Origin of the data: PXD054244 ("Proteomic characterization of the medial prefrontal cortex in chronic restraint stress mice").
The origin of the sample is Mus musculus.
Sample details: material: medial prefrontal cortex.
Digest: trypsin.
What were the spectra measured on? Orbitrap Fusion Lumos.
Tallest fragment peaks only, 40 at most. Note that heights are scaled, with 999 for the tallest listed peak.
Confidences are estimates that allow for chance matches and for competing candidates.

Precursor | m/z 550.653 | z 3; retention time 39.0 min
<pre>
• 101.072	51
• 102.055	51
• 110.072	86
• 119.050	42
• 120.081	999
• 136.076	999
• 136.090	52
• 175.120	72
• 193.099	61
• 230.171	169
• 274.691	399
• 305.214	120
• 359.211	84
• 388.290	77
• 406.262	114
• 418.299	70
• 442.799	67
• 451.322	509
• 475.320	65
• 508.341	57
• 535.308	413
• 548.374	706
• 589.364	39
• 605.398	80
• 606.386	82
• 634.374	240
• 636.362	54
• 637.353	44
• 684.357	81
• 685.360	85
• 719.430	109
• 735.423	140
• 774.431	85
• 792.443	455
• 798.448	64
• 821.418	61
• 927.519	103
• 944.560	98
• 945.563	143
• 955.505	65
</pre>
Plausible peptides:
1. [TMTpro]-TEVTGYFPK[TMTpro] [99%]
Modifications: a TMTpro tag on the N-terminus and a TMTpro tag on K9
Chemical formula: C65[13C]14H122N12[15N]4O21
Calculated mass: 1648.9322 Da
Intensity explained: 75%
Bonds covered: 8 of 8
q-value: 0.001
Protein match: Lysosomal alpha-glucosidase (Gaa, P70699)
Residues: 761-769
Organism: Mus musculus
Explained peaks: y1 at 451.322, y2 at 548.374, y2^2 at 274.691, b1 at 406.262, b2 at 535.308, b3 at 634.374, b4 at 735.423, b5 at 792.443, b6 at 955.505, b5-H2O at 774.431, a3 at 606.386, a6 at 927.519, Imm-E at 102.055, Imm-F at 120.081, Imm-Y at 136.076, tag ion at 305.214